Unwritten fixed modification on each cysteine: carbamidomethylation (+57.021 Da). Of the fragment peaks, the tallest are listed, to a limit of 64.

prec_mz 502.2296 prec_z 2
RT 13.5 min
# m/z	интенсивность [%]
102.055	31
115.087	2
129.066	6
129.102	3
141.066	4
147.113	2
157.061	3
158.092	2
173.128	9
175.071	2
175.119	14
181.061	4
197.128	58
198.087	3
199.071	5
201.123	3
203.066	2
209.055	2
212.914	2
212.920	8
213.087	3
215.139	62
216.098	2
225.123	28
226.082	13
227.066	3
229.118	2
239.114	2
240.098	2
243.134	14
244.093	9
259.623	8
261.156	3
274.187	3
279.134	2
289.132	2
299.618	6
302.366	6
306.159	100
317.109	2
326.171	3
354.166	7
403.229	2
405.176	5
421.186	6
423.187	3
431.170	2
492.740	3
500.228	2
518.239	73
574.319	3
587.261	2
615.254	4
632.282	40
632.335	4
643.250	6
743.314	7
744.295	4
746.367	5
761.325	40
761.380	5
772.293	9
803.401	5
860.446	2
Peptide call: ELENPDMR
Reliability: 99%
Modifications: none; Monoisotopic mass: 1002.4440 Da; Backbone bonds with an ion: 6 of 7; Source protein: Adenosine monophosphate-protein hydrolase SidD (sidD, Q5ZSQ2); Protein positions: 447-454
Explained peaks: 102.055 a1 | 158.092 y1-NH3 | 175.119 y1 | 213.087 internal PD | 215.139 a2 | 216.098 internal EN-CO | 225.123 b2-H2O | 226.082 internal EN-H2O | 243.134 b2 | 244.093 internal EN | 259.623 y4²⁺ | 289.132 y2-NH3 | 306.159 y2 | 354.166 b3-H2O | 421.186 y3 | 500.228 y4-H2O | 518.239 y4 | 615.254 y5-NH3 | 632.282 y5 | 743.314 y6-H2O | 744.295 y6-NH3 | 761.325 y6

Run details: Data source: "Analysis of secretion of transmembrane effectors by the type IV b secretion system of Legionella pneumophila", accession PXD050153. Species: Legionella pneumophila. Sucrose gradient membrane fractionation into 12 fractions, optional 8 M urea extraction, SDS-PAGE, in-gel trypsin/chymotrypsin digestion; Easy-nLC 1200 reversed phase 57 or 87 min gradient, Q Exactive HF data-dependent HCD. Protease used: trypsin. Fragmented by HCD.